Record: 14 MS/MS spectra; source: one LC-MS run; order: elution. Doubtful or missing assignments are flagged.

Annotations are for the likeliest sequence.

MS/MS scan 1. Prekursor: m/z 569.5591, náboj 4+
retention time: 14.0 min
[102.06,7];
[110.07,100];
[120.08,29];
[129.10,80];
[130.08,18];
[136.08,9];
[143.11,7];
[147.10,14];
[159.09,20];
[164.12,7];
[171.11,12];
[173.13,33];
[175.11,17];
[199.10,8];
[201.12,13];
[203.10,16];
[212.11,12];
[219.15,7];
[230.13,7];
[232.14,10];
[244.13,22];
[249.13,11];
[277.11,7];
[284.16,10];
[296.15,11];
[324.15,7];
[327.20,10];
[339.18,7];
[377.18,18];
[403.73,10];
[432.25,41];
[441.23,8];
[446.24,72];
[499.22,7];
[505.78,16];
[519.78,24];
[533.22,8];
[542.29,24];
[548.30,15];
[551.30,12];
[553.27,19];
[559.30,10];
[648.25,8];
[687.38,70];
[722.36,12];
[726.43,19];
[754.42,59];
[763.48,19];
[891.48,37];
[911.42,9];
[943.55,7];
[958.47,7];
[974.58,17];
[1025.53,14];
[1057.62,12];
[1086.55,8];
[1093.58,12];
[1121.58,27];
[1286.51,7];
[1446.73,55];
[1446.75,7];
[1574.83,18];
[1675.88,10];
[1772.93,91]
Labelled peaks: 687.38 is y7 | 1446.73 is y13 | 1574.83 is y14 | 1675.88 is y15 | 559.30 is y15³⁺ | 1772.93 is y16 | 203.10 is b2 | 327.20 is internal-PTK | 136.08 is imm(Y)
Candidate peptides:
* TTVSIPTKPYQDQKPGTSGLR via the M+1 peak | probable

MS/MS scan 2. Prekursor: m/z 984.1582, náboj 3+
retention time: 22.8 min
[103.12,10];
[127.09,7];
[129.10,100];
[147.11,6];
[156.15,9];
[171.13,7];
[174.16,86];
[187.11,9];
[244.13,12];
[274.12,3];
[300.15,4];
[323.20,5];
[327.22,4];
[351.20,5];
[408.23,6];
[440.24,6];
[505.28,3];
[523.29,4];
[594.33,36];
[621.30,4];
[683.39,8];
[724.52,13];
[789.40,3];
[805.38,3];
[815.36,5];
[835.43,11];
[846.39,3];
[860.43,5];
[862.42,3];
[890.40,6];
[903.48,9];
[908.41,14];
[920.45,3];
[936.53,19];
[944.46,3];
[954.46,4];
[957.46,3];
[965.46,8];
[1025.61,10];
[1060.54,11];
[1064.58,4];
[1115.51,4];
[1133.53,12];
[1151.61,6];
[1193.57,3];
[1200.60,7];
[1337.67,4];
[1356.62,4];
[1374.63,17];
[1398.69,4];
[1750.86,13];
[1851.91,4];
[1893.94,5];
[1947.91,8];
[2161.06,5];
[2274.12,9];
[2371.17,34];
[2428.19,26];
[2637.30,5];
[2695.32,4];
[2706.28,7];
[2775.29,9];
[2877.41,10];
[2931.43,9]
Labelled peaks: 683.39 is y7 | 936.53 is y10 | 1064.58 is y12 | 1151.61 is y13 | 1337.67 is y15 | 1750.86 is y19 | 2161.06 is y24 | 2274.12 is y25 | 2371.17 is y26 | 2428.19 is y27 | 2695.32 is y30 | 1398.69 is y31²⁺ | 523.29 is b6 | 1200.60 is b14 | 505.28 is b6-H2O | 127.09 is a2
Candidate peptides:
* GPTGPIGPP[+15.9949]GPAGQP[+15.9949]GDKGESGAPGVP[+15.9949]GIAGPR | outside chance

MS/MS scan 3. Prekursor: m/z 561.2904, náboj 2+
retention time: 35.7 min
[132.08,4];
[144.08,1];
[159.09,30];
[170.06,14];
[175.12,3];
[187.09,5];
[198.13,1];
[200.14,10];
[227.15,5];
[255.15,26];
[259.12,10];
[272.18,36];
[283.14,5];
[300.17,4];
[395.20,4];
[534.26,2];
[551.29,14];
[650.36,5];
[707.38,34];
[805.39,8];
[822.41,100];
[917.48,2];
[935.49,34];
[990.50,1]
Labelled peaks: 175.12 is y1 | 395.20 is y3 | 822.41 is y7 | 935.49 is y8 | 300.17 is b2 | 805.39 is y7-NH3 | 917.48 is y8-H2O | 272.18 is a2 | 159.09 is imm(W)
Candidate peptides:
* WIADIQYGR | probable

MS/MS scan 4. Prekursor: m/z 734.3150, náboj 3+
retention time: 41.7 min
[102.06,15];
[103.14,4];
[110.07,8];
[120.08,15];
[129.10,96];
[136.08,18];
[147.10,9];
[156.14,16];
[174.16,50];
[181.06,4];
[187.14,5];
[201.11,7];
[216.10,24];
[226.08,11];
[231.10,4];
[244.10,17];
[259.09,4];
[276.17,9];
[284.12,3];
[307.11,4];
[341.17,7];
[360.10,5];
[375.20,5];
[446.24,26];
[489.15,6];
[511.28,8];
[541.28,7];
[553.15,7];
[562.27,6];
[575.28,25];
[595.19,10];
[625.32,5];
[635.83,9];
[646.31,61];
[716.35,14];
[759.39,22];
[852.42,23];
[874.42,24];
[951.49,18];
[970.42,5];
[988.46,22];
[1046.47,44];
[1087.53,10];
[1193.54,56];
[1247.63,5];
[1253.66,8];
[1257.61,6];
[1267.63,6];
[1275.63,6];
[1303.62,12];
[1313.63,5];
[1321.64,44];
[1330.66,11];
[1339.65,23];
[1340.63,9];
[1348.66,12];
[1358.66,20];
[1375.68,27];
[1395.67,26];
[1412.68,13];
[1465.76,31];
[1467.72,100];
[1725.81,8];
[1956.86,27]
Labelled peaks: 375.20 is y3 | 446.24 is y4 | 575.28 is y5 | 646.31 is y6 | 759.39 is y7 | 874.42 is y8 | 1046.47 is y10 | 1193.54 is y11 | 1321.64 is y12 | 1956.86 is y17 | 1303.62 is y12-H2O | 970.42 is y17-NH3²⁺ | 226.08 is b2-H2O | 216.10 is a2 | 360.10 is internal-EDD | 489.15 is internal-EDDE | 102.06 is imm(E) | 120.08 is imm(F)
Candidate peptides:
* NEDDEEFKFGDDIAEAAER via the M+1 peak | secure

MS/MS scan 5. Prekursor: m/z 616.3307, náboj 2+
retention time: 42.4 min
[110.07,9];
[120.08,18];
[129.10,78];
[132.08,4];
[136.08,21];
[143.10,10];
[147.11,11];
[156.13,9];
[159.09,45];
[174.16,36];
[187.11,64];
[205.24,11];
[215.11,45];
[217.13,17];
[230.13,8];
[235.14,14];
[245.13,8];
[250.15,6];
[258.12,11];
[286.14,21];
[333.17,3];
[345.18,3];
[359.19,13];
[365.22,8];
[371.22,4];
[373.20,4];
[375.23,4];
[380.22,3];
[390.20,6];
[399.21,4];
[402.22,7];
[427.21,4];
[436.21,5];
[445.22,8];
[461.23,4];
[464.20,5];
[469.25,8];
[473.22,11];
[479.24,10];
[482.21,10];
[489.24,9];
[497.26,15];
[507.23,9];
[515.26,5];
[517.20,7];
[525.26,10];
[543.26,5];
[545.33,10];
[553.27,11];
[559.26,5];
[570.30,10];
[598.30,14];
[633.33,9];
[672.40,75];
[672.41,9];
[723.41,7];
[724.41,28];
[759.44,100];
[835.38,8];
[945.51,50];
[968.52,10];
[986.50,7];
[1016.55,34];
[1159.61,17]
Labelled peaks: 375.23 is y3 | 672.40 is y6 | 759.44 is y7 | 380.22 is y7²⁺ | 945.51 is y8 | 1016.55 is y9 | 215.11 is b2 | 286.14 is b3 | 559.26 is b5 | 245.13 is y2-NH3 | 371.22 is y7-H2O²⁺ | 187.11 is a2 | 230.13 is internal-AW-CO | 258.12 is internal-AW | 159.09 is imm(W)
Candidate peptides:
* DVAWSPTVLSR via the M+1 peak | secure

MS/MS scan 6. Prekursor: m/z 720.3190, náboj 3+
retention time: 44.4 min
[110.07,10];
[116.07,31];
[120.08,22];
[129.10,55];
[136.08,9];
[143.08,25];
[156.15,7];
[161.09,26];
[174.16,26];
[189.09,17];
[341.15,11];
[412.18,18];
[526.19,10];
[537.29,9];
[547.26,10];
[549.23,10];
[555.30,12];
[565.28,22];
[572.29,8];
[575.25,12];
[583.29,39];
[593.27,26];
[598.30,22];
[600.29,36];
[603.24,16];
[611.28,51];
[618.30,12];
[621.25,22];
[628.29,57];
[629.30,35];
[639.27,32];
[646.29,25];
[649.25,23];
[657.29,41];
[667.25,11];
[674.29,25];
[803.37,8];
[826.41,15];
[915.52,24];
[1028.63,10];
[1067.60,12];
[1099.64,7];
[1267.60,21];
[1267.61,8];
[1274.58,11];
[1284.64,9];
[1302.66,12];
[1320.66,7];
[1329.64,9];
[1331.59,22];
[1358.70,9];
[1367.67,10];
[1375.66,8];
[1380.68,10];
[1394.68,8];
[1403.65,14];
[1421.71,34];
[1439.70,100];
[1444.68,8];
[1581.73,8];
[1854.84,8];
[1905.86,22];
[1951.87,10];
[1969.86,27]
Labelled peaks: 598.30 is y4 | 826.41 is y6 | 1274.58 is y10 | 1331.59 is y11 | 1444.68 is y12 | 1581.73 is y13 | 1854.84 is y16 | 1969.86 is y17 | 189.09 is b2 | 1267.60 is y11-CH4SO | 657.29 is y11-H2O²⁺ | 1380.68 is y12-CH4SO | 1905.86 is y17-CH4SO | 161.09 is a2 | 110.07 is imm(H) | 120.08 is imm(F) | 136.08 is imm(Y)
Candidate peptides:
* STN[+0.9840]GDTHLGGEDFDIYM[+15.9949]LR via the M+1 peak | favoured

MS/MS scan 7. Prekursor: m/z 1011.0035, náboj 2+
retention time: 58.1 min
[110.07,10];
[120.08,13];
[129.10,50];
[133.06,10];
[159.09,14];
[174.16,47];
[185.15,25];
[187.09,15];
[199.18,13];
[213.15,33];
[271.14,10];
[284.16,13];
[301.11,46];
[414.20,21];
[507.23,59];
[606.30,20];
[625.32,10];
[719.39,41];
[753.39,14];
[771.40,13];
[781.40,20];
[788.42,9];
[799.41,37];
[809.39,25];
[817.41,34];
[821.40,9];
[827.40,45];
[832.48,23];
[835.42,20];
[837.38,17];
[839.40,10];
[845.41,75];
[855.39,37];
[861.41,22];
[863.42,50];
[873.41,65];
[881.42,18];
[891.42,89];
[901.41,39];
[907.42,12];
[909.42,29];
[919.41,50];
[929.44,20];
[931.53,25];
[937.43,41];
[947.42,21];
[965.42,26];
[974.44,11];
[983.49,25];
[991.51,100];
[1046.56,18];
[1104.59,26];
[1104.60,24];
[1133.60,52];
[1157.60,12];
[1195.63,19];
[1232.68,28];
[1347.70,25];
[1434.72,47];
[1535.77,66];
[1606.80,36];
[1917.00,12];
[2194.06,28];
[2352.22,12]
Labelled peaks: 507.23 is y5 | 606.30 is y6 | 719.39 is y7 | 832.48 is y8 | 931.53 is y9 | 1046.56 is y10 | 1133.60 is y11 | 1232.68 is y12 | 1347.70 is y13 | 1434.72 is y14 | 1535.77 is y15 | 1606.80 is y16 | 301.11 is b3 | 414.20 is b4 | 974.44 is b10
Candidate peptides:
* DANLATSDVSDVILVGGMSR via the M+1 peak | secure

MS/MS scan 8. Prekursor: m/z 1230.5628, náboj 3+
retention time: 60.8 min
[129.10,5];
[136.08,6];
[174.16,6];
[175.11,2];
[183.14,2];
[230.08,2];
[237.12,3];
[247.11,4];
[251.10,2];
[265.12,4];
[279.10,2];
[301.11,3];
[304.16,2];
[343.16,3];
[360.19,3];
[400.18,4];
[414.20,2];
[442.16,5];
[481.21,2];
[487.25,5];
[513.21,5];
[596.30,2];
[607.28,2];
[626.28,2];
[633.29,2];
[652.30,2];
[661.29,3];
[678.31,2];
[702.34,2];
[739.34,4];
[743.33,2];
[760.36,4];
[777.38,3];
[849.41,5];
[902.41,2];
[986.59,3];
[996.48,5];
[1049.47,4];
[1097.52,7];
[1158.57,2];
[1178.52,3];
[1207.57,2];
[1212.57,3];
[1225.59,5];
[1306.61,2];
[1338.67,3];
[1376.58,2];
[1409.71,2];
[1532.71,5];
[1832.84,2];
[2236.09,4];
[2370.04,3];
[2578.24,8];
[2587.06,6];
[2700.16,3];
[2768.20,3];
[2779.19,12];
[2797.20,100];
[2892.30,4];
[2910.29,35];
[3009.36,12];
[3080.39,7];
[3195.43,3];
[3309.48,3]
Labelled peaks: 304.16 is y2 | 652.30 is y5 | 739.34 is y6 | 902.41 is y7 | 1049.47 is y8 | 1178.52 is y9 | 1306.61 is y10 | 1532.71 is y12 | 265.12 is b2 | 607.28 is b5 | 678.31 is b6 | 777.38 is b7 | 247.11 is b2-H2O | 360.19 is b3-H2O | 661.29 is b6-NH3 | 760.36 is b7-NH3 | 237.12 is a2 | 136.08 is imm(Y)
Candidate peptides:
* YTLNDAVIPIESCSTGPGFSCPEKEFYSYANER via the M+2 peak | probable

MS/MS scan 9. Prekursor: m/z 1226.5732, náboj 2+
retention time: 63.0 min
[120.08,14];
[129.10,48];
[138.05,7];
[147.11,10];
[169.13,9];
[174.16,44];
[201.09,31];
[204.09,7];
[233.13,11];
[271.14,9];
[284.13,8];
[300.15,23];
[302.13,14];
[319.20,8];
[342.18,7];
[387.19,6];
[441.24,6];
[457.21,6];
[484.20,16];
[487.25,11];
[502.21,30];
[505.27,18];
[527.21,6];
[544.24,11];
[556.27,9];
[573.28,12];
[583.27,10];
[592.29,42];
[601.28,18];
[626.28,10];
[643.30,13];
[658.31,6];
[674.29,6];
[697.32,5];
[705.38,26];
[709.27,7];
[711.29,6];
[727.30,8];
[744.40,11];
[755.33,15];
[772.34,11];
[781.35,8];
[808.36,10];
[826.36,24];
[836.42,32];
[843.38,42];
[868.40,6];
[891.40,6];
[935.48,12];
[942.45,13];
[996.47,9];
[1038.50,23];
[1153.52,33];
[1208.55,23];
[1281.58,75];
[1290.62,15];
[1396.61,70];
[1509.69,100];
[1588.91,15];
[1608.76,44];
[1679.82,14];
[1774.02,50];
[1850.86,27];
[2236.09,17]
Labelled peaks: 147.11 is y1 | 319.20 is y3 | 505.27 is y5 | 592.29 is y6 | 705.38 is y7 | 836.42 is y8 | 935.48 is y9 | 1038.50 is y10 | 1153.52 is y11 | 1281.58 is y13 | 1396.61 is y14 | 1509.69 is y15 | 1608.76 is y16 | 1850.86 is y19 | 387.19 is b4 | 502.21 is b5 | 601.28 is b6 | 658.31 is b7 | 772.34 is b8 | 843.38 is b9 | 942.45 is b10 | 129.10 is y1-H2O | 487.25 is y5-H2O | 484.20 is b5-H2O | 583.27 is b6-H2O | 826.36 is b9-NH3 | 573.28 is a6 | 284.13 is internal-VSD-H2O | 302.13 is internal-VSD | 342.18 is internal-VGNA
Candidate peptides:
* AEVSDVGNAVLDGADCVMLSGETAK via the M+1 peak | secure

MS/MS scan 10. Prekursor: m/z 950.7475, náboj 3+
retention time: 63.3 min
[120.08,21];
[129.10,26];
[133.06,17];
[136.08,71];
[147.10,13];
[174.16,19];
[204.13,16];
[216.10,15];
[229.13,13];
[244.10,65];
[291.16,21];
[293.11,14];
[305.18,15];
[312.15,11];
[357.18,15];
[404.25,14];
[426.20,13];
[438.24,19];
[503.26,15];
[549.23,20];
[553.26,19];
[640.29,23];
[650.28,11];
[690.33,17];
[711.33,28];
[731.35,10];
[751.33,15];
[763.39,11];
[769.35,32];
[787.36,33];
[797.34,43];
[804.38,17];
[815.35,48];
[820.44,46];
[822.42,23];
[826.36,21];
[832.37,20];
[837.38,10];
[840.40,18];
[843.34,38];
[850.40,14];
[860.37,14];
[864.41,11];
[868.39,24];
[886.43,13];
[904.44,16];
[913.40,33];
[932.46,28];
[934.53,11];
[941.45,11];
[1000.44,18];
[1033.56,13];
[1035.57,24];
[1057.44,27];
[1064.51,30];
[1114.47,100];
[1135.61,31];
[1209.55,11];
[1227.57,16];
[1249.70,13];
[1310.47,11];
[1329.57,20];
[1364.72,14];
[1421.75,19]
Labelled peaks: 204.13 is y2 | 291.16 is y3 | 438.24 is y4 | 553.26 is y5 | 244.10 is b2 | 357.18 is b3 | 837.38 is b7 | 1064.51 is b9 | 1227.57 is b10 | 129.10 is y1-H2O | 426.20 is b4-H2O | 1209.55 is b10-H2O | 216.10 is a2 | 120.08 is imm(F) | 136.08 is imm(Y)
Candidate peptides:
* DQLSFVM[+15.9949]NLYYEAQGGSSDACDFSGK via the M+2 peak | probable

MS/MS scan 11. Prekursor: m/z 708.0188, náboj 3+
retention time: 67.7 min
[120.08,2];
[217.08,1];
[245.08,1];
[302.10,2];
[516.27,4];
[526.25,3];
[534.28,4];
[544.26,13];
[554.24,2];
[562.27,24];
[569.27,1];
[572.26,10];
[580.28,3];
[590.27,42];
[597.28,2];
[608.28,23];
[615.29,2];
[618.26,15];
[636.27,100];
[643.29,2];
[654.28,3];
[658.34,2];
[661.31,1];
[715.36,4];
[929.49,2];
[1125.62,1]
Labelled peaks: 658.34 is y6 | 715.36 is y7 | 929.49 is y9 | 1125.62 is y11 | 245.08 is b2 | 302.10 is b3 | 544.26 is y5-NH3 | 217.08 is a2 | 120.08 is imm(F)
Candidate peptides:
* DEGIEFFASPVTLGPEGVEK via the M+1 peak | probable

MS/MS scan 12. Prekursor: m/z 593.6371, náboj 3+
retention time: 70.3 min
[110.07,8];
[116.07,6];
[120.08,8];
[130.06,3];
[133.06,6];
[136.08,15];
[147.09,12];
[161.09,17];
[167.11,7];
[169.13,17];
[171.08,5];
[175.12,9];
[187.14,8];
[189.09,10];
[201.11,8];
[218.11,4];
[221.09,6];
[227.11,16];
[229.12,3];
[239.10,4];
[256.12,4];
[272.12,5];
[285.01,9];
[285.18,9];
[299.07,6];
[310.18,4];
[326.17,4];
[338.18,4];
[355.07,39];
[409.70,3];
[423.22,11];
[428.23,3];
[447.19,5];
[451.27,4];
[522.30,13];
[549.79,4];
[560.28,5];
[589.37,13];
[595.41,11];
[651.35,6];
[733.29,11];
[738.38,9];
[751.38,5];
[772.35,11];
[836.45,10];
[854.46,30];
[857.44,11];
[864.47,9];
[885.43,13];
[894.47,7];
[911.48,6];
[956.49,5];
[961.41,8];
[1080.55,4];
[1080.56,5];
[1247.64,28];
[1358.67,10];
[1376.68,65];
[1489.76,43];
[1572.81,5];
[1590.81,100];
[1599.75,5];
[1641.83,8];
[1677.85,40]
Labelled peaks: 175.12 is y1 | 338.18 is y2 | 451.27 is y3 | 522.30 is y4 | 651.35 is y5 | 738.38 is y6 | 894.47 is y8 | 1376.68 is y12 | 1489.76 is y13 | 1590.81 is y14 | 1677.85 is y15 | 189.09 is b2 | 772.35 is b7 | 885.43 is b8 | 1358.67 is y12-H2O | 1572.81 is y14-H2O | 171.08 is b2-H2O | 272.12 is b3-H2O | 161.09 is a2 | 120.08 is imm(F) | 136.08 is imm(Y)
Candidate peptides:
* TSTIEAFLVGSEALYR and a sodium ion in place of a proton (+21.982 Da), position not fixed by the fragments | probable

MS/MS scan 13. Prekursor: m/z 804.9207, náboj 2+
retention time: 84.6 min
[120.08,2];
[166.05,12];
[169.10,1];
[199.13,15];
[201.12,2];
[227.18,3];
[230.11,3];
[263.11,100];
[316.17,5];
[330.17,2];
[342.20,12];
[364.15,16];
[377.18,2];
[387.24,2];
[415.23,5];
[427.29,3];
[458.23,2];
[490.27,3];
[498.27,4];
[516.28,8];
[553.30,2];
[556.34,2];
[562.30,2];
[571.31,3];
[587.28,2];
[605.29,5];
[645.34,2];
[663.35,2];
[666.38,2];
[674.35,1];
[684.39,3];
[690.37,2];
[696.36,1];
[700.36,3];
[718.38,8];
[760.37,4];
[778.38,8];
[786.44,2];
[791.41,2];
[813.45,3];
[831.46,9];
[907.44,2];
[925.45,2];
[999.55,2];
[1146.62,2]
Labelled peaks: 166.05 is y1 | 263.11 is y2 | 364.15 is y3 | 778.38 is y7 | 925.45 is y8 | 227.18 is b2 | 342.20 is b3 | 556.34 is b5 | 684.39 is b6 | 831.46 is b7 | 999.55 is b9 | 1146.62 is b10 | 760.37 is y7-H2O | 907.44 is y8-H2O | 666.38 is b6-H2O | 813.45 is b7-H2O | 169.10 is internal-PA | 201.12 is internal-VT | 230.11 is internal-TQ | 316.17 is internal-FPA | 330.17 is internal-DLT | 377.18 is internal-TQF | 415.23 is internal-PAFV | 458.23 is internal-DLTQ | 490.27 is internal-LTQF | 516.28 is internal-PAFVT | 120.08 is imm(F)
Candidate peptides:
* LIDLTQFPAFVTPM[+15.9949] | uncertain
* LIDITQFPAFVTPM[+15.9949] | uncertain

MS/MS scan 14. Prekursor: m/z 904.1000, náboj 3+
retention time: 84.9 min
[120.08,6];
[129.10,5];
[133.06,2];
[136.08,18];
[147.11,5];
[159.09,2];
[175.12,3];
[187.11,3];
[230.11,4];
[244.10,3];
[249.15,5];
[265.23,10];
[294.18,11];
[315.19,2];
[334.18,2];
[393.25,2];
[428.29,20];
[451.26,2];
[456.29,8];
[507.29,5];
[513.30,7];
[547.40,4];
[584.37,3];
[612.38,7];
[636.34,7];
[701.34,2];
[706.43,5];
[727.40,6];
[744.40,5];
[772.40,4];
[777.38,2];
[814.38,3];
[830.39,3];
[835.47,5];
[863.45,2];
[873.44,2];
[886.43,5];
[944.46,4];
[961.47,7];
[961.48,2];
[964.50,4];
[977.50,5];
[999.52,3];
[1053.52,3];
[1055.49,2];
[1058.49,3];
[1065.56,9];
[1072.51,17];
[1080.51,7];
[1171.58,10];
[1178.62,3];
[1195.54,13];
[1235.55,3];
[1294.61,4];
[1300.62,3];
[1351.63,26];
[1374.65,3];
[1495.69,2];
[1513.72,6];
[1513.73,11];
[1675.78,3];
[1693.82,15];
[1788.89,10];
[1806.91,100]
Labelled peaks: 175.12 is y1 | 451.26 is y3 | 706.43 is y6 | 835.47 is y7 | 964.50 is y8 | 1065.56 is y9 | 1178.62 is y10 | 230.11 is b2 | 120.08 is imm(F) | 136.08 is imm(Y) | 159.09 is imm(W)
Candidate peptides:
* TQFSWQYYYYTLTEEGVVYLR via the M+1 peak | probable

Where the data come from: The digestion used trypsin.